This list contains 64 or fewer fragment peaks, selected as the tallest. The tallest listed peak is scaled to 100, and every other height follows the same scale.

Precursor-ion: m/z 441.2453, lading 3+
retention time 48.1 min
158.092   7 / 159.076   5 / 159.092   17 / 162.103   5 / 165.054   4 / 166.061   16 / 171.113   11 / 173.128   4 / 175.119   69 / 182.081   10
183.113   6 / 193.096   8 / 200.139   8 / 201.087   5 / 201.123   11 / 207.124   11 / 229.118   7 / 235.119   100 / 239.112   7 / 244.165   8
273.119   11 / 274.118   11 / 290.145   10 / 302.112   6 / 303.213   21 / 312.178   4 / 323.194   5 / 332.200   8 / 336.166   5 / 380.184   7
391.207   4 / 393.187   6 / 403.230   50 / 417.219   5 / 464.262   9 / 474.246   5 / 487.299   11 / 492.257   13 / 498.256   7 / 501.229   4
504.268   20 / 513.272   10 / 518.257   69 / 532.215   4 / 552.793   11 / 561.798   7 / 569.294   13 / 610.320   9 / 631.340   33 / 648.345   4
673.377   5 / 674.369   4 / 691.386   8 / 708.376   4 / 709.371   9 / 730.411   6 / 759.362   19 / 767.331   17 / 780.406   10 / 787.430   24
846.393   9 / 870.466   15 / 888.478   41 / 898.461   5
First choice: AKPHTGVIDLDR
Probability: 99%
Modifications: none; Elemental formula: C57H96N18O18; Monoisotopic mass: 1320.7150 Da; Bond coverage: 10 of 11; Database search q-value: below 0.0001; Source protein: 2''-deoxycytidine 5''-triphosphate deaminase-like protein (SPO2498, Q5LQJ2); Position in protein: 210-221; Species: Ruegeria pomeroyi; Observed mass: 1320.714 Da
Peak labels: 235.119 int. PH | 175.119 y_1 | 518.257 y_4 | 403.230 y_3 | 888.478 y_8 | 631.340 y_5 | 787.430 y_7 | 504.268 y_9-18(2+) | 870.466 y_8-18 | 492.257 int. PHTGV | 207.124 int. PH-28 | 273.119 y_2-17 | 552.793 y_10-18(2+) | 201.123 int. ID-28 | 513.272 y_9(2+) | 290.145 y_2 | 464.262 int. KPHT | 200.139 b_2 | 691.386 b_7 | 229.118 int. ID | 158.092 y_1-17 | 561.798 y_10(2+) | 239.112 int. HT | 183.113 b_2-17 | 393.187 int. PHTG | 730.411 y_6 | 673.377 b_7-18 | 336.166 int. PHT | 159.076 int. TG | 501.229 y_4-17

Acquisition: Species in the dataset: Alteromonas macleodii and Ruegeria pomeroyi DSS-3. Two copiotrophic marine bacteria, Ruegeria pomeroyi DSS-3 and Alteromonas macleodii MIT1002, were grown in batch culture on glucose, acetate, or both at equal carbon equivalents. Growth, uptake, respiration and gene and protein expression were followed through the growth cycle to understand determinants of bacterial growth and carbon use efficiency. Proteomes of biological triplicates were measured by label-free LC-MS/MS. Sample details: strain: DSS-3; material: cells; medium: acetate. Digestion was done with trypsin. Instrument of acquisition: Orbitrap Fusion.